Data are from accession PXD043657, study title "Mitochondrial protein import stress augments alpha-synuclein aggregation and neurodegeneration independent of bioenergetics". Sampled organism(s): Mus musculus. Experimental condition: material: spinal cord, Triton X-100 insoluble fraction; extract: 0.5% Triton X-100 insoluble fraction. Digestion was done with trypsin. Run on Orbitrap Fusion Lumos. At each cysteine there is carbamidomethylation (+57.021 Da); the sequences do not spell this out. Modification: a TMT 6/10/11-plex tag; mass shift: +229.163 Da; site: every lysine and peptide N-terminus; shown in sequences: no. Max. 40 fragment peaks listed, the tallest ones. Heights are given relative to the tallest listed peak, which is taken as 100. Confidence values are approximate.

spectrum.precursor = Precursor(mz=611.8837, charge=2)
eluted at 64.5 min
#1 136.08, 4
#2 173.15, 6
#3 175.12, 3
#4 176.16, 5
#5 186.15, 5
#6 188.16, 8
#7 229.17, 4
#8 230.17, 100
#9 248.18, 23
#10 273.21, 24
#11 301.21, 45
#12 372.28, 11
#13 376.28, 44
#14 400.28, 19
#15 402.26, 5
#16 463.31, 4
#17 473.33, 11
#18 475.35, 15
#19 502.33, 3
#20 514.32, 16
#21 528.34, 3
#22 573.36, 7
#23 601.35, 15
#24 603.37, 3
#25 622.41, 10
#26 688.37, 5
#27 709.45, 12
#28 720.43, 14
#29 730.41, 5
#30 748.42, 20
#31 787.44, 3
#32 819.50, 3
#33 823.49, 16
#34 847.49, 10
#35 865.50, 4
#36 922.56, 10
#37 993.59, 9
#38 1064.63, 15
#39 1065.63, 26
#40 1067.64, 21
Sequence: AVNSFVK
Probability: 0.99
Modifications: only the fixed ones
Molecular formula: C51[13C]8H97N11[15N]2O14
Calculated mass: 1221.7487 Da
Peptide ends: one end was not made by the enzyme
Peak identities:
y1: 376.28
y2: 475.35
y3: 622.41
y4: 709.45
y5: 823.49
y6: 922.56
b1: 301.21
b2: 400.28
b3: 514.32
b4: 601.35
b5: 748.42
b6: 847.49
b5-H2O: 730.41
a1: 273.21
a2: 372.28
a4: 573.36
a5: 720.43
a6: 819.50
parent-NH3^2: 603.37
whole tag: 230.17